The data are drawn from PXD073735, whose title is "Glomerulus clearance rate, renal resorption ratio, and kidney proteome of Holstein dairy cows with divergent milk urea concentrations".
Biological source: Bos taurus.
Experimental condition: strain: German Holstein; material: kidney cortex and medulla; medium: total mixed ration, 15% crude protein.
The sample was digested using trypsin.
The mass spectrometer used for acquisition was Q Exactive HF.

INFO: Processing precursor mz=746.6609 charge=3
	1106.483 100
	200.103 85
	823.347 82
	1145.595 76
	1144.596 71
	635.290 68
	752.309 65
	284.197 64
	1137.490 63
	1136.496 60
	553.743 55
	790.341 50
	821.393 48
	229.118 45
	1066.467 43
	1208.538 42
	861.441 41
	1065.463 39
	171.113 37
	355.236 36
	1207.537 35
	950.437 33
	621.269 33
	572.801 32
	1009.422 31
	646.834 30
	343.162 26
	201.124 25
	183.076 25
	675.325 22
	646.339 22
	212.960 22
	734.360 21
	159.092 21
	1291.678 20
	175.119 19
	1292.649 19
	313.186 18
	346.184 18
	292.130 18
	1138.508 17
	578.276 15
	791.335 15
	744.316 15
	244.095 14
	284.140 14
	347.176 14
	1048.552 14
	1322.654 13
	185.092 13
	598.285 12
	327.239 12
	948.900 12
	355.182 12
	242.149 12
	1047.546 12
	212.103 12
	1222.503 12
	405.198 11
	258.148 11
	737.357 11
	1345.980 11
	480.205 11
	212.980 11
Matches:
  VENPGTYQQDPWAMTDEEK (prob. 99%)
Formula: C96H140N24O36S; Theoretical neutral mass: 2236.9583 Da; Precursor mass error: +1.2 ppm; Bonds covered: 9 of 18; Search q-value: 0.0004; Protein: AH receptor-interacting protein (AIP, Q7YRC1); Protein positions: 157-175; Precursor neutral mass: 2236.961 Da; Residues the ladder does not order: V1-E2, P4-T6, Y7-D10, T15-D16, E17-K19
Matched peaks:
mz,ion
159.092,immonium W
201.124,a_2+
229.118,b_2+
258.148,y_2-H2O+
343.162,b_3+
405.198,y_3+
480.205,b_5-NH3+
553.743,y_9++
598.285,b_6+
621.269,y_5+
744.316,b_7-NH3+
752.309,y_6+
823.347,y_7+
1009.422,y_8+
1106.483,y_9+
Further peaks fit a co-eluting peptide: GILAADESVGTMGNR/2 at m/z 745.86, with b_2+ 171.113, y_1+ 175.119, b_3+ 284.197, y_3+ 346.184, b_4+ 355.236, y_6+ 635.290, y_7+ 734.360, y_8+ 821.393, y_9+ 950.437, y_10+ 1065.463, y_11+ 1136.496, y_12+ 1207.537